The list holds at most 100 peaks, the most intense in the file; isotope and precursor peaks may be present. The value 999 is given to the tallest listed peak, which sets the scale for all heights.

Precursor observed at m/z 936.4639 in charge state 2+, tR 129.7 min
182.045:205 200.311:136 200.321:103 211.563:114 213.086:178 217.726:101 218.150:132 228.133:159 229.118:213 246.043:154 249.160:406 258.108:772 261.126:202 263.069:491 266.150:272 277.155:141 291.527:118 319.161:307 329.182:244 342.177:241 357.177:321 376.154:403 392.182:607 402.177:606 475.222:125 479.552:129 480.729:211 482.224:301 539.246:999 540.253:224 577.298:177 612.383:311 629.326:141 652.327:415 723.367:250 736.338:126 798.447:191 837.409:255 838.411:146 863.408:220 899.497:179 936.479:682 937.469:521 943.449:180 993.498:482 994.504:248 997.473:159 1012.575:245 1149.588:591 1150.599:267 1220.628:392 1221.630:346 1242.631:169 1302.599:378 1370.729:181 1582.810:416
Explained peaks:
319.16 y3 +GDK
482.22 y4 +Y
539.25 y5 +G
652.33 y6 +I
723.37 y7 +A
837.41 y8 +N
993.50 y10 +GV
1149.59 y12 +GV
1220.63 y13 +A
277.16 b2 +YL
392.18 b3 +D
475.22 b4-CH4SO
249.16 a2
228.13 internal AGV
342.18 internal GVNA
376.15 internal LDM[Oxidation]
540.25 y5 iso1
838.41 y8 iso1
994.50 y10 iso1
1150.60 y12 iso1
1221.63 y13 iso1
Sequences that fit:
* YLDM[Oxidation]IAGVGVNAIGYGDK (near certain)
PTMs: oxidation on M4
Molecular formula: C83H130N20O27S
Precursor error: -0.1 ppm
Share of listed intensity explained: 45%
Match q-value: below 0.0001
Protein: Acetylornithine aminotransferase (argD, P59316)
Position in protein: 42-59
Neutral mass: 1870.913 Da
Order taken from the database: Y1-L2, M4-I5, G7-V8, G9-V10, G16-K18
Apparently also in the isolation window: TYHVTFNPPAVPDKDDLTGEPLVQR, 3+, precursor 937.14. Ions: b3 402.18, y5 612.38, y7 798.45, b7 863.41, y8 899.50, y9 1012.58, y11 1242.63, y12 1370.73, y14 1582.81

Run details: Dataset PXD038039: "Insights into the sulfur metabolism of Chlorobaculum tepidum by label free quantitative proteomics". The origin of the sample is Chlorobaculum tepidum TLS. Sample conditions: material: whole cell lysate; time: 20 hours post incubation. Digestion enzyme: trypsin. Fragmentation type: HCD.